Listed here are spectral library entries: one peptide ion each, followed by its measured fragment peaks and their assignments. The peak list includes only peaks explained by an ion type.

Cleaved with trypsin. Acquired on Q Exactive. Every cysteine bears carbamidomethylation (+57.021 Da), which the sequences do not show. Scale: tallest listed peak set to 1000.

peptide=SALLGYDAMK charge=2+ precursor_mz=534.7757
130.087/336 "y1-NH3"
136.076/583 "immonium Y"
147.113/583 "y1"
159.076/717 "b2"
171.113/221 "LG internal"
193.098/195 "GY-CO internal"
221.092/177 "GY internal"
244.166/1000 "a3"
260.141/119 "y2-H2O"
272.161/453 "b3"
278.154/378 "y2"
336.120/574 "GYD internal"
349.190/397 "y3"
367.235/241 "b4-H2O"
399.198/184 "y7^2"
407.155/264 "GYDA internal"
464.219/134 "y4"
627.279/148 "y5"
684.304/728 "y6"
797.387/378 "y7"
Conf.: 99%

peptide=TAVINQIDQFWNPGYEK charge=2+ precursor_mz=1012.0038
101.072/77 "immonium Q"
120.082/216 "immonium F"
129.103/84 "y1-H2O"
136.076/226 "immonium Y"
145.097/102 "a2"
147.113/72 "y1"
155.082/210 "b2-H2O"
173.093/565 "b2"
212.102/65 "NP internal"
243.109/164 "NQ internal"
244.092/57 "DQ internal"
244.167/68 "a3"
258.144/92 "y2-H2O"
272.161/516 "b3"
276.156/41 "y2"
318.145/91 "PGY internal"
356.192/93 "INQ internal"
439.217/55 "y3"
447.189/146 "PGYE internal"
455.262/111 "VINQ internal"
575.282/77 "y5-H2O"
593.294/1000 "y5"
627.348/70 "b6"
707.331/160 "y6"
Conf.: 99%

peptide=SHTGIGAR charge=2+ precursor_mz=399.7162
158.093/212 "y1-NH3"
175.119/306 "y1"
197.104/207 "a2"
207.089/48 "b2-H2O"
225.099/1000 "b2"
239.113/50 "HT internal"
286.151/209 "y3-NH3"
303.178/78 "y3"
326.144/37 "b3"
329.181/45 "TGIG internal"
473.284/478 "y5"
556.322/95 "y6-H2O"
574.332/826 "y6"
693.381/265 "y7-H2O"
Conf.: 99%

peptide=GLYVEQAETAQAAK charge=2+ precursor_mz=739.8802
101.071/33 "immonium Q"
102.056/23 "immonium E"
129.103/49 "y1-H2O"
130.086/27 "y1-NH3"
136.076/1000 "immonium Y"
143.118/97 "a2"
147.113/44 "y1"
171.113/48 "b2"
200.103/61 "QA internal"
201.087/45 "AE internal"
201.124/26 "y2-NH3"
218.150/45 "y2"
229.119/30 "VE internal"
235.145/149 "YV-CO internal"
240.099/45 "EQ-H2O internal"
258.109/72 "EQ internal"
263.140/35 "YV internal"
271.141/25 "AQA internal"
289.187/59 "y3"
301.151/35 "TAQ internal"
311.135/40 "EQA-H2O internal"
329.147/69 "EQA internal"
334.176/160 "b3"
400.220/56 "y4-NH3"
417.246/40 "y4"
488.284/68 "y5"
589.331/76 "y6"
718.374/74 "y7"
789.408/124 "y8"
900.441/48 "y9-NH3"
917.465/49 "y9"
1046.513/136 "y10"
Conf.: 99%